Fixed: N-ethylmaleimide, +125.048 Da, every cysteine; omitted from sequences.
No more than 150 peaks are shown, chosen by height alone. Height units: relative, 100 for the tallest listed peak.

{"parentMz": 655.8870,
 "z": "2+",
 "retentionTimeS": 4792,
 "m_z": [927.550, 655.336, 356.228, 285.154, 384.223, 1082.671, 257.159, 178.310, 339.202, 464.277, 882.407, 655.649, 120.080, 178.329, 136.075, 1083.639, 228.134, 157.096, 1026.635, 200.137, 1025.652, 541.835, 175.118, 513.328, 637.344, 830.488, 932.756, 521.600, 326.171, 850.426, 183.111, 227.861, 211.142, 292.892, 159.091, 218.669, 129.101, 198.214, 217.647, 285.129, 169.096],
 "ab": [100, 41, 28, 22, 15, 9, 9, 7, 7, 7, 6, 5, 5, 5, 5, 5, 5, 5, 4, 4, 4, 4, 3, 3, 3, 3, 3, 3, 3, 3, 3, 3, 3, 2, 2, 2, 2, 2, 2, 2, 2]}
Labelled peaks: 830.488 y8; 927.550 y9 +P; 464.277 y9(2+); 1083.639 y11 +GV; 157.096 b2 +VG; 228.134 b3 +A; 285.154 b4 +G; 384.223 b5 +V; 129.101 a2; 200.137 a3; 257.159 a4; 356.228 a5; 326.171 PDI internal
Suggested sequence: VGAGVPDIVSVLGK
Estimated confidence: 90%
Elemental formula: C59H103N15O18 | Explained intensity: 59% | Cleavages seen: 5 of 13 | Protein match: Glutamate--tRNA ligase, mitochondrial (FGENESH: predicted gene_6.78, A0A0K3CFM2) | Protein positions: 548-561 | Species: Rhodotorula toruloides | Observed mass: 1309.759 Da

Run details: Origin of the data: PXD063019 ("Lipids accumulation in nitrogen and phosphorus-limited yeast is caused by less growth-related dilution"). Species listed for the study: Yarrowia lipolytica and Rhodotorula toruloides. The sample: strain: IFO0880; material: cells; method: label-free data-dependent acquisition, Orbitrap Fusion Lumos. Cleavage enzyme: trypsin. How were the ions fragmented? By HCD.